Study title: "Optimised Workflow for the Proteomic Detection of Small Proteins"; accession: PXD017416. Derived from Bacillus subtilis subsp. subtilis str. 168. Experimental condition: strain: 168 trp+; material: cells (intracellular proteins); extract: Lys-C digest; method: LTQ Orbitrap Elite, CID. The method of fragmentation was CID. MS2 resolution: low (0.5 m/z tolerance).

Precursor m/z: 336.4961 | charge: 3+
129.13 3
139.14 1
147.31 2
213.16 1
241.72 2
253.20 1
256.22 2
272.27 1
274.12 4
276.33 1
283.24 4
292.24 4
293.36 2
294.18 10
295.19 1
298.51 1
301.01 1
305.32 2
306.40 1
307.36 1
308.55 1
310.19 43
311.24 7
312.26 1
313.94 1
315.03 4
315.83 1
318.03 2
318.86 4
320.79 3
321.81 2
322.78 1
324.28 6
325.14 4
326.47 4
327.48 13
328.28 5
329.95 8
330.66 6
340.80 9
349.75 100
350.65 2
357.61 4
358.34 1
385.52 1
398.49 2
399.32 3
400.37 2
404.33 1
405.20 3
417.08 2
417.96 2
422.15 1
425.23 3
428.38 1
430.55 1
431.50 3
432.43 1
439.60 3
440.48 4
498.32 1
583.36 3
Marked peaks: 310.19 is y2 | 357.61 is y6++ | 294.18 is b2 | 349.75 is b6++ | 340.80 is b6-H2O++
Peptide: RHMGTDYK, firm, 98%
Calculated monoisotopic mass: 1006.4654 Da
Share of listed intensity explained: 53%
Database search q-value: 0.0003
Protein match: Chaperone protein DnaK (dnaK, P17820)
Protein's organism: Bacillus subtilis
Neutral mass: 1006.466 Da
Residues whose order the peaks leave open: R1-H2, M3-D6, Y7-K8